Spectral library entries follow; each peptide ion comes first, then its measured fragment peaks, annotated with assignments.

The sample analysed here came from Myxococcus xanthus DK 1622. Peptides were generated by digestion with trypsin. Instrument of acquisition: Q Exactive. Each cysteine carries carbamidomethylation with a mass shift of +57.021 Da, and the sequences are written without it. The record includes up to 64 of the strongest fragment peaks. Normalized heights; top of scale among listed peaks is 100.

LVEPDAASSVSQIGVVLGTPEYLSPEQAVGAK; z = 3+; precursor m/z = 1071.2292
227.102 | 22 "int. EP" / 230.114 | 6 "int. AAS" / 243.134 | 45 / 263.141 | 28 / 275.172 | 21 "y3" / 284.196 | 15
288.202 | 5 / 334.176 | 22 / 342.204 | 21 "b3" / 343.201 | 6 / 352.188 | 51 / 355.160 | 14 "int. PEQ"
390.165 | 18 "int. PEY" / 587.284 | 7 / 590.282 | 6 "int. PEYLS" / 625.321 | 7 "b6" / 659.332 | 6 / 677.845 | 27
694.856 | 21 "y13^2" / 696.354 | 18 "b7" / 727.379 | 16 / 729.389 | 5 / 730.384 | 6 / 758.407 | 6
799.432 | 54 "y8" / 816.417 | 19 / 829.388 | 23 / 870.426 | 6 "b9" / 886.461 | 67 "y9" / 895.424 | 7
896.431 | 18 / 918.974 | 5 / 951.478 | 12 "b10-H2O" / 969.483 | 7 "b10" / 999.543 | 30 "y10" / 1011.544 | 7
1061.541 | 6 / 1130.628 | 14 / 1162.598 | 16 "y11" / 1165.606 | 7 / 1184.576 | 11 "b12" / 1211.620 | 11
1229.644 | 7 / 1251.658 | 16 / 1252.663 | 20 / 1279.664 | 6 "b13-H2O" / 1284.320 | 21 / 1291.640 | 7 "y12"
1292.663 | 6 / 1297.656 | 15 "b13" / 1324.689 | 6 / 1354.686 | 22 "b14" / 1388.705 | 100 "y13" / 1453.758 | 16 "b15"
1472.779 | 12 / 1489.737 | 14 "y14" / 1490.760 | 7 / 1528.765 | 14 "y15-H2O" / 1546.776 | 47 "y15" / 1552.824 | 6 "b16"
1559.805 | 12 / 1641.829 | 5 "y16-H2O" / 1659.849 | 16 "y16" / 1790.864 | 58
Confidence: confident, 98%

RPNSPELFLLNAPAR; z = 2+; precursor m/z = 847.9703
120.081 | 5 "imm(F)" / 129.102 | 3 / 136.075 | 14 / 157.109 | 16 "y1-H2O" / 158.092 | 2 "y1-NH3" / 169.097 | 2 "int. AP"
175.119 | 21 "y1" / 212.051 | 2 / 232.141 | 32 / 235.107 | 2 / 243.109 | 5 / 249.160 | 13
253.177 | 12 / 277.155 | 8 / 284.186 | 19 / 326.182 | 20 "y3-NH3" / 332.125 | 2 / 343.207 | 3 "y3"
347.166 | 5 / 387.186 | 3 / 397.218 | 3 "y4-NH3" / 414.246 | 5 "y4" / 444.221 | 9 / 455.238 | 6 "b4"
511.263 | 2 "y5-NH3" / 521.087 | 10 / 527.787 | 6 "b9^2" / 681.331 | 6 "b6" / 733.328 | 6 / 734.332 | 6
818.445 | 16 / 826.954 | 3 / 830.224 | 22 / 832.962 | 6 / 838.966 | 35 "precursor-H2O^2" / 839.460 | 100 "precursor-NH3^2"
889.416 | 10 / 941.480 | 7 "b8" / 960.458 | 9 / 961.464 | 14 / 1014.609 | 7 "y9" / 1029.471 | 2
1030.478 | 7 / 1031.500 | 9 / 1032.493 | 13 / 1037.533 | 5 "b9-NH3" / 1054.565 | 4 "b9" / 1103.474 | 6
1145.593 | 5 / 1167.653 | 3 "b10" / 1240.707 | 8 "y11" / 1260.596 | 5 / 1281.707 | 2 "b11" / 1324.743 | 7 "a12"
1352.739 | 9 "b12" / 1353.696 | 6 / 1418.682 | 8 / 1419.665 | 3 / 1424.753 | 6 "y13-NH3" / 1441.794 | 2 "y13"
1492.810 | 3 / 1521.832 | 2 "y14-NH3" / 1538.820 | 14 "y14" / 1539.852 | 9
Confidence: confident, 99%

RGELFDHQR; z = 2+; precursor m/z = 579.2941
84.045 | 5 "imm(E-H2O)" / 84.082 | 5 / 86.097 | 6 "imm(L/I)" / 101.071 | 8 "imm(Q)" / 110.072 | 35 "imm(H)" / 112.087 | 14 "imm(R-NH3)"
113.071 | 6 / 115.087 | 6 / 129.102 | 6 / 140.082 | 2 / 147.113 | 2 / 150.103 | 19
155.081 | 2 / 157.109 | 11 "y1-H2O" / 158.092 | 5 "y1-NH3" / 175.119 | 60 "y1" / 178.098 | 13 / 197.103 | 4 "b2-NH3"
213.088 | 2 / 223.156 | 2 / 235.119 | 5 / 253.094 | 2 "int. DH" / 266.125 | 5 "int. HQ" / 268.140 | 2
284.126 | 5 / 286.151 | 6 "y2-NH3" / 298.152 | 2 / 303.179 | 6 "y2" / 326.146 | 2 "b3-NH3" / 343.173 | 6 "b3"
388.164 | 5 / 400.230 | 3 / 405.202 | 3 / 423.211 | 6 "y3-NH3" / 428.210 | 6 "b7^2" / 436.724 | 6
440.237 | 100 "y3" / 492.239 | 9 "b8^2" / 501.246 | 2 "y8^2" / 514.755 | 5 / 541.265 | 2 / 549.277 | 7
561.777 | 3 / 562.270 | 6 / 570.283 | 17 "precursor-H2O^2" / 570.780 | 51 "precursor-NH3^2" / 585.313 | 3 "b5-H2O" / 603.334 | 4 "b5"
620.352 | 5 / 646.367 | 7 / 657.331 | 9 / 701.322 | 18 "b6-NH3" / 718.351 | 85 "b6" / 770.414 | 3
815.421 | 3 "y6" / 836.396 | 3 / 855.406 | 10 "b7" / 923.417 | 2 / 955.468 | 4 / 980.444 | 12
983.464 | 9 "b8" / 1000.501 | 3 / 1001.486 | 12 "y8" / 1098.534 | 2
Confidence: confident, 99%

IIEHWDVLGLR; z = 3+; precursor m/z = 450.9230
104.053 | 3 / 110.072 | 54 "imm(H)" / 120.081 | 20 / 129.102 | 15 / 130.065 | 4 / 130.086 | 4
136.076 | 14 / 141.102 | 5 / 143.118 | 5 "int. LG-CO" / 147.113 | 7 / 156.102 | 6 / 157.134 | 6
158.093 | 8 "y1-NH3" / 159.092 | 12 "imm(W)" / 166.062 | 2 / 166.086 | 3 / 171.113 | 4 "int. LG" / 175.119 | 34 "y1"
183.112 | 5 / 183.149 | 7 / 185.128 | 7 / 199.181 | 34 "a2" / 201.123 | 100 / 215.138 | 5
221.104 | 16 / 227.175 | 6 "b2" / 229.118 | 23 / 235.120 | 4 / 239.115 | 3 "int. EH-CO" / 249.098 | 28 "int. EH-H2O"
260.197 | 17 / 267.109 | 26 "int. EH" / 288.203 | 3 "y2" / 296.150 | 8 "int. HW-CO" / 300.155 | 6 / 310.188 | 2
324.146 | 6 "int. HW" / 339.167 | 4 / 342.201 | 4 / 345.225 | 45 "y3" / 355.198 | 5 / 375.223 | 8
380.193 | 13 "int. IEH" / 403.724 | 6 / 413.240 | 11 / 439.172 | 6 "int. HWD" / 453.191 | 3 "int. EHW" / 458.309 | 27 "y4"
488.309 | 7 / 498.275 | 22 "y8^2" / 550.203 | 7 / 554.293 | 5 / 557.377 | 20 "y5" / 559.345 | 15
568.214 | 5 "int. EHWD" / 572.328 | 5 / 619.339 | 5 "y10^2" / 672.416 | 49 / 681.299 | 5 / 780.360 | 3
794.384 | 10 "b6" / 858.483 | 48 "y7" / 893.454 | 3 "b7" / 995.542 | 3 "y8"
Confidence: confident, 99%